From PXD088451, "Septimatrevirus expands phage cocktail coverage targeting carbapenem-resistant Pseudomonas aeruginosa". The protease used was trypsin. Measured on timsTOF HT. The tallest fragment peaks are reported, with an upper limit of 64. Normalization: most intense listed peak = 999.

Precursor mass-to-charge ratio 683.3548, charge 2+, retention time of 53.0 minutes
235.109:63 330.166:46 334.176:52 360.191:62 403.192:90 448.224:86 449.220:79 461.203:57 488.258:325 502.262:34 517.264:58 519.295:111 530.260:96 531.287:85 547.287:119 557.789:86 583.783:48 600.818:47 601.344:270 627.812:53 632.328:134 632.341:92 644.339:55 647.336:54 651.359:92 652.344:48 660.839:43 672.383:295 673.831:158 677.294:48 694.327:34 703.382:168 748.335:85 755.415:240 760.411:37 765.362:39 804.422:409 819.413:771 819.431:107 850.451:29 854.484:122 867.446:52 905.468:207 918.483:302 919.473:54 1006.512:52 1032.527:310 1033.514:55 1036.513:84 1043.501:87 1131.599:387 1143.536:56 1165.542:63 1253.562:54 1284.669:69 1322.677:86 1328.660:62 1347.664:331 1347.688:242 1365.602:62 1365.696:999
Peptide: YAVNVM[+15.9949]ALQQGR (prob. 0.99)
Chemical formula: C58H96N18O18S; Theoretical neutral mass: 1364.6871 Da; Mass error: +5.8 ppm; Measured neutral mass: 1364.695 Da
Assigned peaks:
m/z 488.258: y4
m/z 601.344: y5
m/z 672.383: y6
m/z 819.413: y7
m/z 918.483: y8
m/z 1032.527: y9
m/z 1131.599: y10
m/z 235.109: b2
m/z 334.176: b3
m/z 448.224: b4
m/z 547.287: b5
m/z 694.327: b6
m/z 765.362: b7
m/z 1006.512: b9
m/z 755.415: y7-CH4SO
m/z 854.484: y8-CH4SO
m/z 557.789: y10-NH3(2+)
m/z 530.260: b5-NH3
m/z 677.294: b6-NH3
m/z 748.335: b7-NH3
m/z 519.295: a5
m/z 1365.696: precursor